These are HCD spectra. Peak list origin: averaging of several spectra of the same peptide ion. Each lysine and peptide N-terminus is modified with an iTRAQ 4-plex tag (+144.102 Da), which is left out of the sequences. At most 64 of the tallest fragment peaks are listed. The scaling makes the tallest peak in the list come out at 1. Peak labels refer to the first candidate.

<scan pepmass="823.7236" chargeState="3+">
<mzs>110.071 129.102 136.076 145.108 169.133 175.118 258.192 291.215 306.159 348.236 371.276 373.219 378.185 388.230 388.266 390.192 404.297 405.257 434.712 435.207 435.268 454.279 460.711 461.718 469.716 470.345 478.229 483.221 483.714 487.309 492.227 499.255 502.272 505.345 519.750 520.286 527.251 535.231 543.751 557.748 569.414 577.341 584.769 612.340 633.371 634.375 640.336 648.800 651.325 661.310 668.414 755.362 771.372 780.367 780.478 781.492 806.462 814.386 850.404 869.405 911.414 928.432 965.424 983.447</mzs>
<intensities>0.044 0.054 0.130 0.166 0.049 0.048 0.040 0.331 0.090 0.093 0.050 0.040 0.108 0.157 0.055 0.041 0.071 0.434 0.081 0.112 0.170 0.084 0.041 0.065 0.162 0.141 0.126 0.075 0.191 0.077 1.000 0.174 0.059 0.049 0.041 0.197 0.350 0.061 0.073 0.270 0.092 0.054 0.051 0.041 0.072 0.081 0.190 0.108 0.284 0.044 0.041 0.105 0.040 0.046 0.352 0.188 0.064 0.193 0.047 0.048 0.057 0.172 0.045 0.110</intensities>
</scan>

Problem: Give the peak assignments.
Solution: H immonium (110.071); Y immonium (136.076); tag ion (145.108); y1 (291.215); b5^2 (378.185); y2-17 (388.230); b2 (390.192); y2 (405.257); b6^2 (435.207); b7-18^2 (483.221); b7-17^2 (483.714); b7^2 (492.227); a3 (499.255); y3-18 (502.272); y3 (520.286); b3 (527.251); b8^2 (557.748); a4 (612.340); b4 (640.336); b10-18^2 (648.800); y4 (651.325); b5 (755.362); b12^2 (771.372); y5 (814.386); b6 (869.405); y6 (928.432); b7 (983.447)

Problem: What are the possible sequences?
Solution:
#1 MNHIDNNMVTNLNYMDNK [0.99]

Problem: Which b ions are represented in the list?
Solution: b2, b3, b4, b5, b6, b7, b8 and b12.